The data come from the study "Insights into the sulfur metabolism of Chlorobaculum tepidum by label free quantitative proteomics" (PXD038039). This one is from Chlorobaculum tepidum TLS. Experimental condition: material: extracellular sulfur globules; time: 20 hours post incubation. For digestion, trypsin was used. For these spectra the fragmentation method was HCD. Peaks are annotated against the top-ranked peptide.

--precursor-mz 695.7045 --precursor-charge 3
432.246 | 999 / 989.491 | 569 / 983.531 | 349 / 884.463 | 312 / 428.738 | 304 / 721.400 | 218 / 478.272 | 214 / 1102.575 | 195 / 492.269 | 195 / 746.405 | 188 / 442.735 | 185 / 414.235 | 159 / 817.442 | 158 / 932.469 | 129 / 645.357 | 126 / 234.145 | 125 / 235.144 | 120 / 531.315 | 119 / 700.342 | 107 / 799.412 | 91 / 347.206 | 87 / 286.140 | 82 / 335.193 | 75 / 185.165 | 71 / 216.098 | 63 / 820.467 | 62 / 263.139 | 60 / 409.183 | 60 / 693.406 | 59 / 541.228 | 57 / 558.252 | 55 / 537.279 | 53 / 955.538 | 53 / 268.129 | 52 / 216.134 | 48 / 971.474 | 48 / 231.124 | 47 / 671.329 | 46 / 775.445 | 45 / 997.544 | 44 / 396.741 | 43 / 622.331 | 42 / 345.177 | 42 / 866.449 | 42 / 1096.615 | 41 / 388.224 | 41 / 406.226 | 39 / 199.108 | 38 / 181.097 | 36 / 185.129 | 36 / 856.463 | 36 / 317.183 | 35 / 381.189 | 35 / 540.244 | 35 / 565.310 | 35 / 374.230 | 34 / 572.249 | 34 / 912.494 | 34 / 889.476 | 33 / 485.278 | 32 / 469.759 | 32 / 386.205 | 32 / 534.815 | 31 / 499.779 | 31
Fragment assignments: y2 at 234.145 | y3 at 335.193 | y4 at 432.246 | y5 at 531.315 | y6 at 645.357 | y7 at 746.405 | y8 at 817.442 | y9 at 932.469 | y10 at 989.491 | y11 at 1102.575 | b2 at 185.129 | b5 at 565.310 | b6 at 622.331 | b7 at 721.400 | b8 at 884.463 | b8²⁺ at 442.735 | b9 at 983.531 | b9²⁺ at 492.269 | b10 at 1096.615 | y2-H2O at 216.134 | y3-H2O at 317.183 | y4-H2O at 414.235 | y10-H2O at 971.474 | b8-H2O at 866.449 | a7 at 693.406 | a8 at 856.463 | a9 at 955.538 | int(PT-H2O) at 181.097 | int(PT) at 199.108 | int(TN) at 216.098 | int(VY-CO) at 235.144 | int(VY) at 263.139 | int(IGD) at 286.140 | int(KHD) at 381.189 | int(ATNV) at 386.205 | int(HDGV) at 409.183
Peptide: ALKHDGVYVIGDATNVPTSK, probability 99%
Bond coverage: 15 of 19; Neutral mass: 2084.092 Da